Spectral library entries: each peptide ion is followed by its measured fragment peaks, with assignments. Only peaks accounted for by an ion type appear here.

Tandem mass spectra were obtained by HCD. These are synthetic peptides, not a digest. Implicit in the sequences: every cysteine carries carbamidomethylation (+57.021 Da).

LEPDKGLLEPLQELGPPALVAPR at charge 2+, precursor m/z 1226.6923
175.118|19 "y1",
213.085|19 "internal-PD",
243.133|18 "b2",
272.172|133 "y2",
341.182|217 "internal-PDK",
343.208|138 "y3",
442.276|37 "y4",
511.288|43 "internal-PDKGL",
555.360|43 "y5",
583.308|40 "b5",
622.317|16 "b6-18",
624.371|117 "internal-PDKGLL",
640.328|40 "b6",
723.449|22 "y7",
725.417|29 "a7",
735.401|26 "b7-18",
753.414|449 "b7",
820.504|232 "y8",
866.497|225 "b8",
877.524|238 "y9",
977.529|38 "b9-18",
990.612|120 "y10",
995.540|559 "b9",
999.590|289 "y19^2",
1096.625|17 "y21-18^2",
1105.631|999 "y21^2",
1119.654|88 "y11",
1170.145|18 "y22^2",
1170.643|30 "y22^2 isotope",
1205.682|98 "b11",
1218.177|247 "precursor-17^2",
1247.712|44 "y12",
1248.710|45 "y12 isotope",
1333.734|70 "b12",
1360.802|21 "y13",
1457.847|637 "y14",
1462.777|47 "b13",
1575.856|79 "b14",
1576.866|83 "b14 isotope",
1586.891|194 "y15",
1632.880|97 "b15",
1699.974|137 "y16",
1813.058|20 "y17",
1814.063|42 "y17 isotope",
1870.076|92 "y18",
1898.025|23 "b18"
Estimated probability: 99%

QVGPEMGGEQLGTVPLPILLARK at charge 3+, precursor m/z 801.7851
129.102|35 "y1-18",
183.149|70 "internal-PL-28",
200.139|297 "a2",
210.124|29 "b2-18",
211.107|32 "b2-17",
211.144|66 "internal-PL",
227.102|69 "internal-PE",
228.134|236 "b2",
254.149|31 "internal-VGP",
267.144|30 "b3-18",
284.124|117 "internal-GPE",
285.155|68 "b3",
374.250|30 "y3",
405.781|270 "y7^2",
487.334|34 "y4",
494.224|329 "b5-17",
510.850|563 "y9^2",
511.250|26 "b5",
560.386|80 "y10^2",
600.418|33 "y5",
610.908|26 "y11^2",
611.409|31 "y11^2 isotope",
625.271|101 "b6-17",
639.418|116 "y12^2",
642.288|70 "b6",
682.291|28 "b7-17",
695.959|63 "y13^2",
707.070|161 "y20^3",
726.077|190 "y21^3",
726.412|282 "y21^3 isotope",
759.989|77 "y14^2",
795.782|999 "precursor-18^3",
810.556|289 "y7",
824.509|35 "y15^2",
853.023|137 "y16^2",
868.351|36 "b9-17",
881.533|655 "y17^2",
885.379|32 "b9",
947.053|264 "y18^2",
995.424|39 "b10-18",
1011.575|44 "y19^2",
1013.430|91 "b10",
1020.692|991 "y9",
1060.102|167 "y20^2",
1080.090|78 "y21-17^2",
1088.613|650 "y21^2",
1109.501|40 "b11-17",
1119.761|47 "y10",
1126.516|27 "b11",
1138.148|33 "y22^2",
1220.810|26 "y11",
1266.578|122 "b13-18",
1277.830|58 "y12",
1284.594|34 "b13",
1285.597|34 "b13 isotope",
1365.651|67 "b14-18",
1366.651|77 "b14-18 isotope",
1383.660|63 "b14"
Estimated probability: 99%

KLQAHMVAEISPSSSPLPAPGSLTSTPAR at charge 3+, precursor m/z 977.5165
169.096|36 "internal-PA",
175.118|46 "y1",
183.149|76 "internal-PL-28",
211.144|45 "internal-PL",
343.207|64 "y3",
379.234|48 "internal-PLPA",
493.767|385 "y10^2",
504.768|54 "b9^2",
561.310|71 "b10^2",
569.292|63 "y12-17^2",
577.811|482 "y12^2",
596.318|45 "b11-17^2",
604.828|113 "b11^2",
632.333|75 "y6",
653.351|35 "b12^2",
682.879|159 "y14^2",
687.864|40 "b13-18^2",
709.383|46 "b6",
726.393|73 "y15^2",
731.384|44 "b14-18^2",
740.388|62 "b14^2",
774.894|137 "b15-18^2",
783.903|151 "b15^2",
808.445|48 "b7",
823.425|61 "b16-18^2",
823.915|44 "b16-17^2",
832.427|141 "b16^2",
861.955|346 "y18^2",
879.485|52 "b8",
879.959|44 "b17-18^2",
888.970|324 "b17^2",
905.466|117 "y19^2",
973.013|105 "b19^2",
986.525|526 "y10",
1008.528|89 "b9",
1057.554|44 "y11",
1121.618|225 "b10",
1154.616|999 "y12",
1190.628|63 "b11-18",
1208.646|298 "b11",
1267.703|37 "y13",
1364.753|455 "y14",
1451.785|62 "y15",
1548.781|55 "b15-18",
1566.779|120 "b15",
1722.915|35 "y18",
1776.920|74 "b17",
1945.017|40 "b19"
Estimated probability: 99%

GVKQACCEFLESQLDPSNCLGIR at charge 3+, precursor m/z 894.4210
129.102|95 "a2",
175.119|70 "y1",
216.098|81 "internal-SQ",
243.134|21 "internal-LE",
285.191|16 "b3",
288.202|21 "y2",
327.130|26 "internal-ESQ-18",
329.182|21 "internal-SQL",
345.140|20 "internal-ESQ",
345.225|91 "y3",
357.178|37 "internal-QLD",
390.202|14 "internal-EFL",
413.249|19 "b4",
444.209|68 "internal-SQLD",
458.224|20 "internal-LESQ",
458.308|28 "y4",
458.737|356 "y8^2",
484.288|48 "b5",
488.228|23 "internal-KQAC",
516.251|53 "y9^2",
540.734|34 "b9^2",
572.791|23 "y10^2",
597.276|61 "b10^2",
618.339|39 "y5",
627.815|17 "y11-18^2",
636.820|17 "y11^2",
644.319|43 "b6",
653.290|16 "b11-17^2",
661.796|109 "b11^2",
671.824|22 "y12-17^2",
680.338|47 "y12^2",
696.308|37 "b12-18^2",
705.317|89 "b12^2",
732.383|51 "y6",
744.860|17 "y13^2",
760.335|61 "b13-18^2",
769.341|101 "b13^2",
776.353|16 "a7",
792.893|15 "y14-17^2",
804.357|24 "b7",
816.885|30 "b14-18^2",
817.377|43 "b14-17^2",
819.418|59 "y7",
825.884|121 "b14^2",
874.393|35 "b15-18^2",
874.886|41 "b15-17^2",
883.398|188 "b15^2",
888.413|28 "precursor-18^3",
899.442|19 "y8-17",
916.466|999 "y8",
933.390|63 "b8",
1031.494|597 "y9",
1080.459|109 "b9",
1144.578|278 "y10",
1169.019|15 "b20^2",
1193.545|125 "b10",
1255.605|16 "y11-17",
1272.633|54 "y11",
1322.585|128 "b11",
1342.642|19 "y12-17",
1359.670|81 "y12",
1409.617|44 "b12",
1488.705|31 "y13",
1489.722|32 "y13 isotope",
1537.680|23 "b13",
1650.749|17 "b14",
1765.784|50 "b15"
Estimated probability: 99%

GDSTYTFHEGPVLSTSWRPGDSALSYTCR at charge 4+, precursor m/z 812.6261
110.071|88 "Imm-H",
120.080|105 "Imm-F",
136.076|222 "Imm-Y",
175.119|99 "y1",
197.128|84 "internal-PV",
201.123|89 "internal-LS",
343.124|126 "b4-18",
436.195|113 "y3",
599.260|130 "y4",
646.280|97 "b12^2",
686.291|415 "y5",
691.829|115 "y12^2",
780.376|95 "y21^3",
784.867|268 "y13^2",
799.373|154 "y6",
819.378|71 "y14-18^2",
826.061|80 "y22^3",
828.382|420 "y14^2",
852.396|71 "y7-18",
875.083|82 "y23^3",
875.412|172 "y23^3 isotope",
878.906|458 "y15^2",
908.766|220 "y24^3",
913.415|69 "y16-18^2",
922.423|999 "y16^2",
957.444|236 "y8",
963.120|404 "y25^3",
978.965|554 "y17^2",
996.804|190 "y26^3",
1025.815|183 "y27^3",
1028.494|81 "y18^2",
1077.029|81 "y19^2",
1105.534|128 "y20^2",
1170.066|84 "y21^2",
1225.054|108 "b23^2",
1225.555|183 "b23^2 isotope",
1291.563|127 "b12"
Estimated probability: 99%